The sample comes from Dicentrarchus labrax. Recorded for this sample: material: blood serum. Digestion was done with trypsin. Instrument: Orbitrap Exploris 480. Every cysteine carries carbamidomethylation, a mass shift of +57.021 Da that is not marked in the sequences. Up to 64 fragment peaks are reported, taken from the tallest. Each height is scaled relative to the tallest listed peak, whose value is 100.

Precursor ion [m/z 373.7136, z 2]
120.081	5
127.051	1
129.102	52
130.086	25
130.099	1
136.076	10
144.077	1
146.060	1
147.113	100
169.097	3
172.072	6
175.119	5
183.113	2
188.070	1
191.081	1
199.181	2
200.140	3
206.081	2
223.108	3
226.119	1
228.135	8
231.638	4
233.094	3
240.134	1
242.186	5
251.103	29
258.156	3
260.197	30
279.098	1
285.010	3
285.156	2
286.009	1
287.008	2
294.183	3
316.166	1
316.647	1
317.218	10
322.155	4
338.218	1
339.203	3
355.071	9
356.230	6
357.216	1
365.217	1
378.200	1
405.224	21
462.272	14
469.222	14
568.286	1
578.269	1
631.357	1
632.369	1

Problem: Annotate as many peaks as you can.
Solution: immonium F = 120.081, y1-18 = 129.102, y1-17 = 130.086, a2 = 144.077, y1 = 147.113, b2 = 172.072, y4(2+) = 231.638, b3 = 285.156, y2 = 294.183, internal PAF = 316.166, internal GIPA = 339.203, y3 = 365.217, y4 = 462.272, y6 = 632.369

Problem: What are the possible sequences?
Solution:
#1 NGIPAFK: 98%

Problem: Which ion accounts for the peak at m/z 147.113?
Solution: The peak at m/z 147.113 belongs to y1, i.e. the last residue (K), charge 1+.

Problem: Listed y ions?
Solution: y1, y2, y3, y4 and y6.

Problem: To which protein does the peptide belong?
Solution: Ig-like domain-containing protein (A0A8C4IS96), residues 327 to 333.

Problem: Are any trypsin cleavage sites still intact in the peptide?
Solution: No missed cleavages.